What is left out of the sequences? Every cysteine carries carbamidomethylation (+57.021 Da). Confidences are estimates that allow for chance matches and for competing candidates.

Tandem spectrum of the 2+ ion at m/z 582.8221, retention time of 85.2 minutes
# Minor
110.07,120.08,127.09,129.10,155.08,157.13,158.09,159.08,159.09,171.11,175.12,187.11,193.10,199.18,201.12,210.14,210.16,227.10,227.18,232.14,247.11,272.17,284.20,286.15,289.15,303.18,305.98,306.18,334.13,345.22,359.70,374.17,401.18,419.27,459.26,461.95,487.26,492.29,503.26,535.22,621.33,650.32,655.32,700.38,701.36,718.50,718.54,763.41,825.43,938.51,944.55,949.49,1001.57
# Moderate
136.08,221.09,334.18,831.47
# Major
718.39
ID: YGIIPEFIGR - secure
Modified residues: none; Molecular formula: C56H85N13O14; Error: -3.6 ppm; Explained intensity: 75%; Bonds covered: 9 of 9; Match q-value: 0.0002; Protein: ATP-dependent Clp protease ATP-binding subunit ClpX (clpX, Q180E8); Organism: Clostridioides difficile; Observed mass: 1163.630 Da
Fragment assignments: y6+ at 718.39, b3+ at 334.18, b2+ at 221.09, y7+ at 831.47, imm(Y) at 136.08, y6++ at 359.70, y4+ at 492.29, internal II-CO at 199.18, internal PEF at 374.17, internal PE at 227.10, y5+ at 621.33, y9+ at 1001.57, y1+ at 175.12, imm(F) at 120.08, a2+ at 193.10, y6-NH3+ at 701.36, internal II at 227.18, internal GII at 284.20, y8+ at 944.55, y6-H2O+ at 700.38, a3+ at 306.18, y3+ at 345.22, internal GI at 171.11, internal IPEF at 487.26, y2+ at 232.14, y1-NH3+ at 158.09

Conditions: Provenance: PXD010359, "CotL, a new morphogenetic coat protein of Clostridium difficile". Biological source: Clostridioides difficile 630. The study characterises CotL, a spore coat protein of Clostridioides difficile needed for assembly of the spore coat and exosporium. Shotgun proteomics of purified spores was used to identify spore proteins. Only one run, from strain 630 spores, is deposited here. Recorded for this sample: strain: 630; material: spores; extract: total spore proteins, urea 8 M. Enzyme used for proteolysis: trypsin. Instrument: Q Exactive HF; fragmentation: HCD.